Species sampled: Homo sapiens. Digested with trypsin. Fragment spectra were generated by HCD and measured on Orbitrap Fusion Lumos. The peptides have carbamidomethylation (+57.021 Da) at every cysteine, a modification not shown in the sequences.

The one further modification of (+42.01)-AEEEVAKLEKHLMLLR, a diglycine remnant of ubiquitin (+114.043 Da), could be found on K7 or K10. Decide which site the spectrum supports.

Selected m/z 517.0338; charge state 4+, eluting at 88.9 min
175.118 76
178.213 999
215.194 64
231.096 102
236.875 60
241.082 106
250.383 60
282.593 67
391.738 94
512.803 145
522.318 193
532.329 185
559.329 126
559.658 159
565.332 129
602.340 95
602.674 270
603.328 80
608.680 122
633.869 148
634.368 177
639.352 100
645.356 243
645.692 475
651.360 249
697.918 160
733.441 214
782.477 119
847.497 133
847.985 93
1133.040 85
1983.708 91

K10 is the site: (+42.01)-AEEEVAKLEK(+114.04)HLMLLR. For y7^2 at 512.803 and y9^2 at 633.869, K10 gives a match and placement on K7 gives none.

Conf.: highly likely, 90%
Next best: (+42.01)-AEEEVAK(+114.04)LEKHLMLLR | less likely, 5%
Fragment assignments (top candidate): 175.118 [y1] | 391.738 [y6^2] | 512.803 [y7^2] | 522.318 [y12^3] | 532.329 [y4] | 565.332 [y13^3] | 633.869 [y9^2] | 634.368 [y9^2+i] | 651.360 [y15^3] | 697.918 [y10^2] | 733.441 [y11^2] | 782.477 [y6] | 847.497 [y13^2]